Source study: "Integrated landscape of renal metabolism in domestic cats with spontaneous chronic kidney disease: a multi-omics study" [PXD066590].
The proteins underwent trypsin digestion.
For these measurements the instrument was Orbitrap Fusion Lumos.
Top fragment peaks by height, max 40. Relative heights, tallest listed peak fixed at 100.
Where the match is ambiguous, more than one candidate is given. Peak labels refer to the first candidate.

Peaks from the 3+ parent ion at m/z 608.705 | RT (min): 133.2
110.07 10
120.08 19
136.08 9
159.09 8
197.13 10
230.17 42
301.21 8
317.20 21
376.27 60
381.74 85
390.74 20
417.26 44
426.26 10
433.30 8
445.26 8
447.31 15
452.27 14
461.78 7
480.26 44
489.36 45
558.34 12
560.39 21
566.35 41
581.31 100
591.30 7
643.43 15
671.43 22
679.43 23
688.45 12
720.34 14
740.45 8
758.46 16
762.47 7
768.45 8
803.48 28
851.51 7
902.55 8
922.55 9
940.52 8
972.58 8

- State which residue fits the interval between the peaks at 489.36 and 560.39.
  Difference 71.03, in line with alanine (A) (residue mass 71.04).

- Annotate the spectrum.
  {"tag ion": 230.17, "b1": 301.21, "y1": 376.27, "y2": 489.36, "y3": 560.39, "b4": 566.35, "y4-NH3": 671.43, "b5": 679.43, "y4": 688.45, "y5": 803.48, "b7": 851.51, "y6": 902.55, "b8": 922.55}

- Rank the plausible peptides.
  (+229.16)-APPAITAAVDQALK(+229.16) (prob. 0.99)

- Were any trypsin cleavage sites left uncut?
  No missed sites.

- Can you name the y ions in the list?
  y1, y2, y3, y4, y5 and y6.

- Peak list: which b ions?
  b1, b4, b5, b7 and b8.

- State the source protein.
  Peroxisomal 2,4-dienoyl-CoA reductase [(3E)-enoyl-CoA-producing] (DECR2, A0ABI7WMM6), residues 89 to 102.